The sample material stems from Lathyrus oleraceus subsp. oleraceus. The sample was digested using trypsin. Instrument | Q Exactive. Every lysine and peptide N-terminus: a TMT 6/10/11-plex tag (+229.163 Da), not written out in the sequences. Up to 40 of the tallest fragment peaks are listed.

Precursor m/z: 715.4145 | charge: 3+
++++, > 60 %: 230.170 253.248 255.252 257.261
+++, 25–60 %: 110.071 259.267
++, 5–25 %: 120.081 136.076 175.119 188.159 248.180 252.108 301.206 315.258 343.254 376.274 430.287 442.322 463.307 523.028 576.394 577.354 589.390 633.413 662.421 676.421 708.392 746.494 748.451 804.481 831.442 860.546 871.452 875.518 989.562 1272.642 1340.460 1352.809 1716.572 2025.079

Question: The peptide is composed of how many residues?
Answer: Residues: 17.

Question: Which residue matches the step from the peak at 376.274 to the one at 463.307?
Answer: A residue mass of 87.032, that of serine (S), matches the observed gap of 87.033.

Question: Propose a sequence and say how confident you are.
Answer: IVFSAGANASHNLGLSK (confidence 0.99)

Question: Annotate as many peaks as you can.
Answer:
ion	m/z
Imm-H	110.071
Imm-F	120.081
whole tag	230.170
a1	315.258
b1	343.254
y1	376.274
b2	442.322
y2	463.307
y3	576.394
b3	589.390
y4	633.413
b4	676.421
y5	746.494
b6	804.481
y6	860.546
b7	875.518
b8	989.562

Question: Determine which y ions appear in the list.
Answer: y1, y2, y3, y4, y5 and y6.